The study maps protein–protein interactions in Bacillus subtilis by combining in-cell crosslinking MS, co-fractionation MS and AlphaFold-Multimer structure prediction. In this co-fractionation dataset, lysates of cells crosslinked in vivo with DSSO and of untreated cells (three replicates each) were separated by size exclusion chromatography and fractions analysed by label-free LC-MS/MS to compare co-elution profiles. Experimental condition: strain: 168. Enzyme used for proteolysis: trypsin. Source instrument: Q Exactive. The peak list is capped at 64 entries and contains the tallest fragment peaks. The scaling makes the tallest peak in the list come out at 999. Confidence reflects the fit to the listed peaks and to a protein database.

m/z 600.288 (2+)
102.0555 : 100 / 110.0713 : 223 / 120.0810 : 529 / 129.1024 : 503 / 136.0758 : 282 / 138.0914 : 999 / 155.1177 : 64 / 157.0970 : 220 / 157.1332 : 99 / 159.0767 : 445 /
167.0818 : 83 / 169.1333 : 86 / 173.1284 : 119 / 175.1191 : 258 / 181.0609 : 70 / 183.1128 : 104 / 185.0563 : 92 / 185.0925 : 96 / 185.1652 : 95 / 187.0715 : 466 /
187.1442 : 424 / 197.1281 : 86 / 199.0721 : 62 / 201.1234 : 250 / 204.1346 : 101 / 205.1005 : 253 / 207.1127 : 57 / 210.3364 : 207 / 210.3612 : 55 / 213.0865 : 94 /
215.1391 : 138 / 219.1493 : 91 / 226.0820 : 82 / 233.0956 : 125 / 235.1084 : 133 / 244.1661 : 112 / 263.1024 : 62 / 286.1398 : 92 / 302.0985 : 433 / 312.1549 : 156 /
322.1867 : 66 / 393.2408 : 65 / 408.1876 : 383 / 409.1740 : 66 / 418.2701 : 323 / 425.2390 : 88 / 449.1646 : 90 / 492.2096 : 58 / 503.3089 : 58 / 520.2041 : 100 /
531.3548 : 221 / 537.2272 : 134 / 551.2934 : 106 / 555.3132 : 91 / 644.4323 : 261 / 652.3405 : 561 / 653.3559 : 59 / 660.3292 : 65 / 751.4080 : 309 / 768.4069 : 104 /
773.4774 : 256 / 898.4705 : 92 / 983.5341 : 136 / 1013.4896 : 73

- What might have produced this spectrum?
  DADFVTTQFR
Estimated confidence: 99%

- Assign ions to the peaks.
  120.08  imm F
159.08  a2
175.12  y1
187.07  b2
302.10  b3
322.19  y2
449.16  b4
551.29  y4
652.34  y5
751.41  y6
898.47  y7
1013.49  y8

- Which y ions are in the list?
  y1, y2, y4, y5, y6, y7 and y8.

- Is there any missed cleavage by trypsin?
  No missed cleavages.